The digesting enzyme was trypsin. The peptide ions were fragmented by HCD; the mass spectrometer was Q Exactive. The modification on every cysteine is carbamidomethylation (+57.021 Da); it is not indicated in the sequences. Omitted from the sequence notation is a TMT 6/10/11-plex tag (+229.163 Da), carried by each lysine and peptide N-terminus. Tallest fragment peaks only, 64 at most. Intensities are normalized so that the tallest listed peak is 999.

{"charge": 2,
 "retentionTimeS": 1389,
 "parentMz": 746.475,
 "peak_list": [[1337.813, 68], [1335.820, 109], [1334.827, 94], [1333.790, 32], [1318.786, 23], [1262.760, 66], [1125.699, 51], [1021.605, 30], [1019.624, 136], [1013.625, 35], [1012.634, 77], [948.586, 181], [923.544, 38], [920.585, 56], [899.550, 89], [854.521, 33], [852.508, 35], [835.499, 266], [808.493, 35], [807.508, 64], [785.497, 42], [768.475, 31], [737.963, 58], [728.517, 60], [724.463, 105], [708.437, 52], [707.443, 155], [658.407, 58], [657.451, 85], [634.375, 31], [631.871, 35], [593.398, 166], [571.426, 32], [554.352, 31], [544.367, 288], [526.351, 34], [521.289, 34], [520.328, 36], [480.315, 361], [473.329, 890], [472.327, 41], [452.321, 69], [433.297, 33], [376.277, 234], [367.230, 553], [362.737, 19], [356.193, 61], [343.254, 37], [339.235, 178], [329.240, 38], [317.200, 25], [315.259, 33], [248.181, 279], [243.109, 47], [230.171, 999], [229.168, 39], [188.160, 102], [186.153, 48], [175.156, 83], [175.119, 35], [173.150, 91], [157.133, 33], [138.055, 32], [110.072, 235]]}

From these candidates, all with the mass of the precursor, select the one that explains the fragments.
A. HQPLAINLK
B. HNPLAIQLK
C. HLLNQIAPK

Candidate C. b and y ion matches: 3 for A, 3 for B and 13 for C.

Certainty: near certain, 99%
Peak assignments:
376.28 y1
473.33 y2
544.37 y3
657.45 y4
899.55 y6
1012.63 y7
367.23 b1
480.32 b2
593.40 b3
707.44 b4
835.50 b5
948.59 b6
1019.62 b7
768.48 y5-NH3
339.24 a1
452.32 a2
807.51 a5
920.59 a6
737.96 precursor-NH3 2+
243.11 internal-NQ
356.19 internal-LNQ
110.07 H immonium
230.17 tag ion